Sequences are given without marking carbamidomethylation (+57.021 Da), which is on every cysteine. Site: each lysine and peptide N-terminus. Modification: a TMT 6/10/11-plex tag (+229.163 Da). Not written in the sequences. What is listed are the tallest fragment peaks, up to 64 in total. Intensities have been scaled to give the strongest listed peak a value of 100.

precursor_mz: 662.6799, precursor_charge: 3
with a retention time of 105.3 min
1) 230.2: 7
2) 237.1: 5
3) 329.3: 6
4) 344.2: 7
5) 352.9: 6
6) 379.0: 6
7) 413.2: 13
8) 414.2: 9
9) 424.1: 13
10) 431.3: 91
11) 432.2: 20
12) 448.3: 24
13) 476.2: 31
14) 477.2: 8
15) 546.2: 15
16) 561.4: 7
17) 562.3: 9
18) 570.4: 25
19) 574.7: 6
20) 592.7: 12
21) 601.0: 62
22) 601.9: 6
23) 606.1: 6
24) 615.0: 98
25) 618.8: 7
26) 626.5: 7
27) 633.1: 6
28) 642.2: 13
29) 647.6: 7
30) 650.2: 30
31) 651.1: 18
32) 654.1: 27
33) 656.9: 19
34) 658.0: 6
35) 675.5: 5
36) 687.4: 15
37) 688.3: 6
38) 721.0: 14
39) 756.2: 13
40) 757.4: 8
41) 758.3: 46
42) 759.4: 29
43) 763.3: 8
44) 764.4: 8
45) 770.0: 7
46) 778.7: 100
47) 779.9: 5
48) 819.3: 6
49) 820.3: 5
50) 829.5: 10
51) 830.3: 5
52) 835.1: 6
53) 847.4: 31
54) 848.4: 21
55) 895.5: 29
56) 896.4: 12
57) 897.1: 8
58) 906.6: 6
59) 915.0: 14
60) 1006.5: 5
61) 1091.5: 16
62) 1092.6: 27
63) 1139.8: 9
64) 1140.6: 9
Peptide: VFPNCPFHVLDQQR (confidence 0.99)
Molecular formula: C87[13C]4H137N24[15N]O23S; Calculated mass: 1985.0144 Da; Intensity explained: 66%; Bond coverage: 9 of 13; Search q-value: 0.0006; Protein: Cathepsin B (PAPYR_952, A0ABQ8UT81); Organism: Paratrimastix pyriformis; Stretches of unproven order: P3-N4, P6-F7, V9-L10
Annotation: b1 (329.3), y3-H2O (413.2), y3 (431.3), y3 isotope (432.2), a2 or y7++ (448.3), b2 (476.2), b2 isotope (477.2), y4 or b7++ (546.2), y9-H2O++ (561.4), y9++ (570.4), b8++ (615.0), y10++ (650.2), parent-H2O+++ (656.9), b4 (687.4), b4 isotope (688.3), b10++ (721.0), y12++ (756.2), y6 (758.3), y6 isotope (759.4), b11++ (778.7), y13++ or b5-H2O (829.5), b5 (847.4), b5 isotope (848.4), y7 (895.5), y7 isotope (896.4), b13++ (906.6), b7 (1091.5)

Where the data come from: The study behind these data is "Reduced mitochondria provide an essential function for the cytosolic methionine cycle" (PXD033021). Derived from Paratrimastix pyriformis. Conditions of this sample: material: cells; tmt channels: differential centrifugation subcellular fractions (LOPIT). Protein digestion was performed with trypsin. Instrument: Orbitrap Fusion, CID. Fragment m/z values are accurate only to about 0.5.